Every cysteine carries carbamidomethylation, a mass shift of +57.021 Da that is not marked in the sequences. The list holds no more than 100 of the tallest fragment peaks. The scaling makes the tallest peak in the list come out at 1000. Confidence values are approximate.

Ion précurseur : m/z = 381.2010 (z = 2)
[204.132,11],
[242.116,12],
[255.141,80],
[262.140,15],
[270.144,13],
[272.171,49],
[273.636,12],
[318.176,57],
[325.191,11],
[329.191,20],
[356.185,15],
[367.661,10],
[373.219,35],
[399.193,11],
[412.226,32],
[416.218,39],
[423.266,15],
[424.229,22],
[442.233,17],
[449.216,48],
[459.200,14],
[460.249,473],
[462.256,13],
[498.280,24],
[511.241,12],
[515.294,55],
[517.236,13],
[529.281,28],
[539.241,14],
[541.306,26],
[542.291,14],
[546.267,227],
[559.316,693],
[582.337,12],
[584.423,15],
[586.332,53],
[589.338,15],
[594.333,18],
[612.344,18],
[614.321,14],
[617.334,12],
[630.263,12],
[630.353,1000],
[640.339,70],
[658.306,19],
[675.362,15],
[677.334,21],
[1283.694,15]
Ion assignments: y2-NH3 (255.141) | y2 (272.171) | y3 (373.219) | y4-H2O (442.233) | y4 (460.249) | y5-H2O (541.306) | y5-NH3 (542.291) | y5 (559.316) | y6-H2O (612.344) | y6 (630.353)
Rank 1: MAVSTPR (confidence 0.99)
Elemental formula: C31H56N10O10S; Calculated monoisotopic mass: 760.3902 Da; Cleavages seen: 5 of 6; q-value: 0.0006; Precursor neutral mass: 760.387 Da; Specificity: one end was not made by the enzyme; Residues whose order the peaks leave open: P6-R7

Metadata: The protein sample was treated with trypsin for digestion. Acquired on timsTOF Pro.